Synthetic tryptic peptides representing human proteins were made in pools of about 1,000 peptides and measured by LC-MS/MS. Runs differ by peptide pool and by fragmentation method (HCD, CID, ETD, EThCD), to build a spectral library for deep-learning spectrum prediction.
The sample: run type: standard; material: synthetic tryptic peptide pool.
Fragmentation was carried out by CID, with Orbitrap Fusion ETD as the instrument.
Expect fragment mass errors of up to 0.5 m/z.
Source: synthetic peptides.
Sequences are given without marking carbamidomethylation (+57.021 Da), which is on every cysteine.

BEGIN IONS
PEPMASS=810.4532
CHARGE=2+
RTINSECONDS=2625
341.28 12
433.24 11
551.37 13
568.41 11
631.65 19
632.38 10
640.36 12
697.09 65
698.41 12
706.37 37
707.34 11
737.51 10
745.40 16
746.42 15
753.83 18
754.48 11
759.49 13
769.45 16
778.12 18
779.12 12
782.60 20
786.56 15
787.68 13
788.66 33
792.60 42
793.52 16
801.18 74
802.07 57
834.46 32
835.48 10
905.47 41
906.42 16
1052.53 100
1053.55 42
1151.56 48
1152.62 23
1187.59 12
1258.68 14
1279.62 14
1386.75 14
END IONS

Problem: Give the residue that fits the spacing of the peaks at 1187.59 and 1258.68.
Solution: The step is 71.09; alanine (A) has residue mass 71.04 and matches it.

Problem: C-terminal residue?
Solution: The residue is lysine (K).

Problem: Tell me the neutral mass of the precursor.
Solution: The neutral mass is 1618.892 Da, from (m/z − 1.00728) × 2.

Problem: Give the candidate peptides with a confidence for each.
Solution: LNLQVFAKCLAQSK
Probability: 0.99

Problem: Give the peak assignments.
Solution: b3 = 341.28 | y4 = 433.24 | b5-NH3 = 551.37 | b5 = 568.41 | y11++ = 640.36 | y12++ = 697.09 | b6-NH3 = 698.41 | y6 = 706.37 | y6 isotope = 707.34 | b13++ = 737.51 | y13++ = 753.83 | b7-NH3 = 769.45 | b7 = 786.56 | precursor-H2O++ = 801.18 | y7 = 834.46 | y7 isotope = 835.48 | y8 = 905.47 | y8 isotope = 906.42 | y9 = 1052.53 | y9 isotope = 1053.55 | y10 = 1151.56 | y10 isotope = 1152.62 | b10 = 1187.59 | b11 = 1258.68 | y11 = 1279.62 | b12 = 1386.75

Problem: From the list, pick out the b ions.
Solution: b3, b5, b7, b10, b11, b12 and b13.

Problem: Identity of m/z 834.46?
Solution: The peak at m/z 834.46 comes from y7, that is, the last 7 residues (KCLAQSK), charge 1+.

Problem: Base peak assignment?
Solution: m/z: 1052.53 | Ion: y9 | Description: the last 9 residues (FAKCLAQSK), charge 1+

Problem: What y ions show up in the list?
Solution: y4, y6, y7, y8, y9, y10, y11, y12 and y13.